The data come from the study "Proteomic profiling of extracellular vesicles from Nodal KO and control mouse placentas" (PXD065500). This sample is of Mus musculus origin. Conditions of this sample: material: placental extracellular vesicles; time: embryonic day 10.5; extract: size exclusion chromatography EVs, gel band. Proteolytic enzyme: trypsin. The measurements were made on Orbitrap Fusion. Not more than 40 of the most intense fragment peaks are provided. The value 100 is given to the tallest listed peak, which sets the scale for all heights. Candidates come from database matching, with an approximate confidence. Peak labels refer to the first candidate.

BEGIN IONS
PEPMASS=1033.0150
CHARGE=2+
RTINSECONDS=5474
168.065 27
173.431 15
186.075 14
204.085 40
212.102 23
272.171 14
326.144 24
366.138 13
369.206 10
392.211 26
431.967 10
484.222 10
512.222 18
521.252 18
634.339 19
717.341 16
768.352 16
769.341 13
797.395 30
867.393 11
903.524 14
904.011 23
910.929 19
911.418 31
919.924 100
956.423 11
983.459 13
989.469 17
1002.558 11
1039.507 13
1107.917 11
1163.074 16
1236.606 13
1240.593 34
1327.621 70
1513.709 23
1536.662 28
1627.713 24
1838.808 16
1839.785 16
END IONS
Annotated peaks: 392.211 = y4; 521.252 = y5 +E; 634.339 = y6 +L; 797.395 = y7 +Y; 1240.593 = y11; 1327.621 = y12 +S; 1513.709 = y13 +W; 1838.808 = y16 +PNN; 919.924 = y16^2; 910.929 = y16-H2O^2; 911.418 = y16-NH3^2; 212.102 = internal PN; 326.144 = internal PNN; 512.222 = internal PNNW; 1839.785 = y16 isotope
Potential peptides:
#1 LLPNNWSSDQLYLESTGK, 99%
PTMs: none | Elemental formula: C92H141N23O31 | Monoisotopic mass: 2064.0164 Da | Error: -0.5 ppm | Bond coverage: 8 of 17 | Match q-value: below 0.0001 | From protein: 2-phosphoxylose phosphatase 1 (Pxylp1, Q8BHA9) | Position in protein: 190-207